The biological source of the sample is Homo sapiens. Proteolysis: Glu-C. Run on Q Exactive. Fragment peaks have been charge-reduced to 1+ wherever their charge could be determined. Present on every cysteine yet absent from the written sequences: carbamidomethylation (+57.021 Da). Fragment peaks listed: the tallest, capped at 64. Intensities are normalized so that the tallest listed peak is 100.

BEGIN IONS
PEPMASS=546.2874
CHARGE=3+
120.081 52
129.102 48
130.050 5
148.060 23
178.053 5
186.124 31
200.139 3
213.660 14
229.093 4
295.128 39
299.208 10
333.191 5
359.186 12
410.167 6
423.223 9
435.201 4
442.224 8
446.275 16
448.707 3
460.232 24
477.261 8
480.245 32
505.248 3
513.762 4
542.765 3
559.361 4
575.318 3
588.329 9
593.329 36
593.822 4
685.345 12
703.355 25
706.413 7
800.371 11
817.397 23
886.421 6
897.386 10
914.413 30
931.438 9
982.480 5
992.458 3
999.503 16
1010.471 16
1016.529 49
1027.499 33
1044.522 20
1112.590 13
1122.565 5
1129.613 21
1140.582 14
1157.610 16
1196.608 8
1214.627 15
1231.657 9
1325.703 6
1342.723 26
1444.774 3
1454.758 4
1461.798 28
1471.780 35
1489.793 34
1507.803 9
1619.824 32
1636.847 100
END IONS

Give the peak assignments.
148.060 (y(1) +E); 295.128 (y(2) +F); 423.223 (y(3) +K); 480.245 (y(4) +G); 593.329 (y(5) +L); 706.413 (y(6) +L); 359.186 (b(3) +RAM); 460.232 (b(4) +T); 588.329 (b(5) +K); 703.355 (b(6) +D); 817.397 (b(7) +N); 931.438 (b(8) +N); 1044.522 (b(9) +L); 1157.610 (b(10) +L); 1214.627 (b(11) +G); 1342.723 (b(12) +K); 1489.793 (b(13) +F); 130.050 (y(1)-H2O); 575.318 (y(5)-H2O); 442.224 (b(4)-H2O); 685.345 (b(6)-H2O); 800.371 (b(7)-NH3); 914.413 (b(8)-NH3); 1027.499 (b(9)-NH3); 513.762 (b(9)-H2O++); 1140.582 (b(10)-NH3); 1325.703 (b(12)-NH3); 1471.780 (b(13)-H2O); 1016.529 (a(9)); 1129.613 (a(10)); 1461.798 (a(13)); 1636.847 (precursor); 186.124 (internal-GK); 229.093 (internal-NN); 299.208 (internal-LGK); 333.191 (internal-GKF); 446.275 (internal-LGKF); 120.081 (imm(F))

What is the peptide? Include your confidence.
RAMTKDNNLLGKFE 99%